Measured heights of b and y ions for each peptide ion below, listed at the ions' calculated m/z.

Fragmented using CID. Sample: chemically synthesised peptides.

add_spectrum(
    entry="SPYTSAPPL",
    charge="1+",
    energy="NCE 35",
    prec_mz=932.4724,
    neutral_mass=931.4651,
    ions={
    801.378: (500, "b8"),
    748.388: (200, "y7"),
    704.325: (900, "b7"),
    607.272: (8999, "b6"),
    585.324: (300, "y6"),
    536.235: (600, "b5"),
    484.277: (200, "y5"),
    449.203: (600, "b4"),
    397.245: (400, "y4"),
    348.155: (100, "b3"),
    326.207: (10000, "y3")
}
)

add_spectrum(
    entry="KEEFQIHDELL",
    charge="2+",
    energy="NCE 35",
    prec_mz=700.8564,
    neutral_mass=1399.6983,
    ions={
    1272.611: (2610, "y10"),
    1027.484: (870, "b8"),
    1014.525: (435, "y8"),
    912.457: (870, "b7"),
    867.457: (435, "y7"),
    775.398: (1740, "b6"),
    662.314: (435, "b5"),
    636.809: (1305, "y10^2"),
    635.309: (10000, "b10^2"),
    626.314: (3044, "y5"),
    578.767: (4783, "b9^2"),
    572.288: (435, "y9^2"),
    534.256: (435, "b4"),
    514.246: (1740, "b8^2"),
    456.732: (6958, "b7^2"),
    387.187: (870, "b3"),
    258.145: (870, "b2"),
    245.186: (435, "y2")
}
)

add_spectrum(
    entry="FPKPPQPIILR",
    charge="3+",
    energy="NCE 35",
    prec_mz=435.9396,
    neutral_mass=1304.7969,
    ions={
    695.388: (2151, "b6"),
    611.424: (9893, "y5"),
    579.872: (2795, "y10^2"),
    567.329: (107, "b5"),
    531.345: (2258, "y9^2"),
    514.371: (430, "y4"),
    509.808: (1936, "b9^2"),
    467.298: (538, "y8^2"),
    453.266: (968, "b8^2"),
    418.771: (107, "y7^2"),
    401.287: (1290, "y3"),
    396.724: (645, "b7^2"),
    348.197: (10000, "b6^2"),
    306.216: (5913, "y5^2"),
    288.203: (1505, "y2"),
    284.168: (215, "b5^2"),
    245.128: (323, "b2"),
    175.119: (215, "y1")
}
)

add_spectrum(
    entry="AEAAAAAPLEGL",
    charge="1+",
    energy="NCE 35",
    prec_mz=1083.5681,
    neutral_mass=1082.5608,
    ions={
    1012.531: (100, "y11"),
    952.473: (3101, "b11"),
    895.452: (5498, "b10"),
    883.488: (600, "y10"),
    812.451: (400, "y9"),
    766.409: (1400, "b9"),
    741.414: (600, "y8"),
    670.377: (500, "y7"),
    653.325: (200, "b8"),
    599.340: (2800, "y6"),
    556.273: (2500, "b7"),
    528.303: (10000, "y5"),
    485.235: (700, "b6"),
    414.198: (200, "b5")
}
)

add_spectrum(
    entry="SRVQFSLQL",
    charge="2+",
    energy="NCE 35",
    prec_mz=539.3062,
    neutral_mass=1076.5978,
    ions={
    946.510: (900, "b8"),
    834.472: (300, "y7"),
    818.452: (3000, "b7"),
    735.404: (100, "y6"),
    705.368: (1200, "b6"),
    618.336: (1899, "b5"),
    607.345: (900, "y5"),
    473.759: (10000, "b8^2"),
    471.267: (1400, "b4"),
    460.277: (1400, "y4"),
    409.730: (2300, "b7^2"),
    373.245: (400, "y3"),
    343.209: (200, "b3"),
    260.160: (1200, "y2"),
    244.140: (300, "b2")
}
)